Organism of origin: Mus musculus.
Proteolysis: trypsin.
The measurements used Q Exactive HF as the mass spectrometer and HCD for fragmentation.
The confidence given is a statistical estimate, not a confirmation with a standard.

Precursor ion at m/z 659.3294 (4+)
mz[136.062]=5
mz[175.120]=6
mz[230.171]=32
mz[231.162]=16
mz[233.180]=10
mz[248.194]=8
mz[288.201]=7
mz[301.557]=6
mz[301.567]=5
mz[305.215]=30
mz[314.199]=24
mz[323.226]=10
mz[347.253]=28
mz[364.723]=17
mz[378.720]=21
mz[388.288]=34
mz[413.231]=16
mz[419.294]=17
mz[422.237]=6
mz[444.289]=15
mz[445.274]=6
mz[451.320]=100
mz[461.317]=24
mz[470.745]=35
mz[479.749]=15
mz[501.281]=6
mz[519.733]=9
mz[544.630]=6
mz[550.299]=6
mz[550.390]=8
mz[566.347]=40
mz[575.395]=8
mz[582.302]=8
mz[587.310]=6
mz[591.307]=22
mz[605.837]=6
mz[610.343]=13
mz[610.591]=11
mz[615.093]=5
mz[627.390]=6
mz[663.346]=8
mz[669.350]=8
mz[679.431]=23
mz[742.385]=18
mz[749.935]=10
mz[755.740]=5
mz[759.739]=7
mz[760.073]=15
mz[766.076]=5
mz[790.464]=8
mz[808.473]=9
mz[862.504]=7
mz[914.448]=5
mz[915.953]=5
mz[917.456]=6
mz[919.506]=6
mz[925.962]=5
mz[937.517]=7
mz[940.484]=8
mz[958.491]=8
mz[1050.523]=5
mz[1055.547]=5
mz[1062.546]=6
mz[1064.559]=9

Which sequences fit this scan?
[TMTpro]-RPS[Phospho]ES[Phospho]DK[TMTpro]EEELDK[TMTpro]
Confidence in the match: 0.99

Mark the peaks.
451.320,y1
566.347,y2
679.431,y3
808.473,y4
937.517,y5
749.935,y7^2
461.317,b1
231.162,b1^2
790.464,y4-H2O
919.506,y5-H2O
627.390,b3-H3PO4
314.199,b3-H3PO4^2
378.720,b4-H3PO4^2
519.733,b6-H3PO4^2
305.215,intact tag